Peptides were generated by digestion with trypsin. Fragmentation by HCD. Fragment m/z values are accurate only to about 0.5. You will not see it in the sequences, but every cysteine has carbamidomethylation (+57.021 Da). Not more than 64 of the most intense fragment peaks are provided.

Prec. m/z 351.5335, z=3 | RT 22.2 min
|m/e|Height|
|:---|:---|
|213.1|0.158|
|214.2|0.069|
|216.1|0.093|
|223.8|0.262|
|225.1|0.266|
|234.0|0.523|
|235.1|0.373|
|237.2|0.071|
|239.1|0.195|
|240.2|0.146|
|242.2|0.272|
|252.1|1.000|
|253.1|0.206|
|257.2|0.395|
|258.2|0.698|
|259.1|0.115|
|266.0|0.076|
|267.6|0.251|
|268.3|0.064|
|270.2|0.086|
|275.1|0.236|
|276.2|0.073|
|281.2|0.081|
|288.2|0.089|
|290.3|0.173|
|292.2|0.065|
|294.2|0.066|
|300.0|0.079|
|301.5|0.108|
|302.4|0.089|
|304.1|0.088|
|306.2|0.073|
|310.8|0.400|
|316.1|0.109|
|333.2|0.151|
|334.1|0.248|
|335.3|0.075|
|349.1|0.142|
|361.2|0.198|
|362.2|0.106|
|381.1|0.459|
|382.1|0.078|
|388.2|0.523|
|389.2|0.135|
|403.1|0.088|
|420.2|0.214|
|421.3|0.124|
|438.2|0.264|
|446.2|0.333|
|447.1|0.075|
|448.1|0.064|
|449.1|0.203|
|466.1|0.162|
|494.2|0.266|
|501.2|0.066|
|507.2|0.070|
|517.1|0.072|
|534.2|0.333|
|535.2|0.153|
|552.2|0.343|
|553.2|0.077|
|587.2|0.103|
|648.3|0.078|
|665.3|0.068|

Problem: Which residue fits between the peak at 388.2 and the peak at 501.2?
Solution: The distance between the peaks is 113.0, which fits the residue mass of leucine or isoleucine (L/I), 113.1.

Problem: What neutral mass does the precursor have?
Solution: By the relation M = (m/z − 1.00728) × 3, M is 1051.579 Da.

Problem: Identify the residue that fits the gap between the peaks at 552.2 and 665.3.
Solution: The distance between the peaks is 113.1, which fits the residue mass of leucine or isoleucine (L/I), 113.1.

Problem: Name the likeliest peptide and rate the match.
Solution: NHVSNILQK
ID confidence: 98%

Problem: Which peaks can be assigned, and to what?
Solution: [(252.1, "b2"), (257.2, "y2-H2O"), (258.2, "y2-NH3"), (275.1, "y2"), (333.2, "b6++ or b3-H2O"), (334.1, "b3-NH3"), (388.2, "y3"), (389.2, "y3 isotope"), (420.2, "b4-H2O"), (438.2, "b4"), (501.2, "y4"), (552.2, "b5"), (553.2, "b5 isotope"), (648.3, "b6-NH3"), (665.3, "b6")]